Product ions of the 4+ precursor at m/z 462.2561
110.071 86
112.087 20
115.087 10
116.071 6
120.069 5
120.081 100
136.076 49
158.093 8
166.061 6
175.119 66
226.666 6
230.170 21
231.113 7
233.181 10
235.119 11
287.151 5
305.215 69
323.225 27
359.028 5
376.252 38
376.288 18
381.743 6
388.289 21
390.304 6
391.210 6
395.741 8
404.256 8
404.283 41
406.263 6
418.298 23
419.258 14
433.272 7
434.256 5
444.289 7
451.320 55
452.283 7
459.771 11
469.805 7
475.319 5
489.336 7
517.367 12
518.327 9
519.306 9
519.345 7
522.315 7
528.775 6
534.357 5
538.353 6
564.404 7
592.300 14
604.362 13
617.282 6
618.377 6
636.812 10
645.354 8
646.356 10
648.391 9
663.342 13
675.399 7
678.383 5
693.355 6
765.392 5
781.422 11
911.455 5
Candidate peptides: {"(+304.21)-RISEQFTAMFRR": "99%"}
Modified residues: a TMTpro tag on the N-terminus | Matched intensity: 34% | Bonds covered: 6 of 11 | Neutral mass: 1844.995 Da
Peaks accounted for: imm(F) 120.081, whole tag 305.215, y1 175.119, imm(R-NH3) 112.087, y4-NH3 592.300, y5-NH3 663.342, b5 2+ 459.771, y10 2+ 636.812, y1-NH3 158.093, b4 2+ 395.741, y11 2+ 693.355, y6 2+ 391.210, y8 2+ 528.775, y7-NH3 911.455

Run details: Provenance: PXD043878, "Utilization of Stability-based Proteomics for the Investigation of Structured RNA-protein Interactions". The origin of the sample is Homo sapiens. Recorded for this sample: strain: LNCaP; material: nuclear lysate. The digesting enzyme was trypsin. Data were collected with HCD fragmentation on Orbitrap Exploris 480.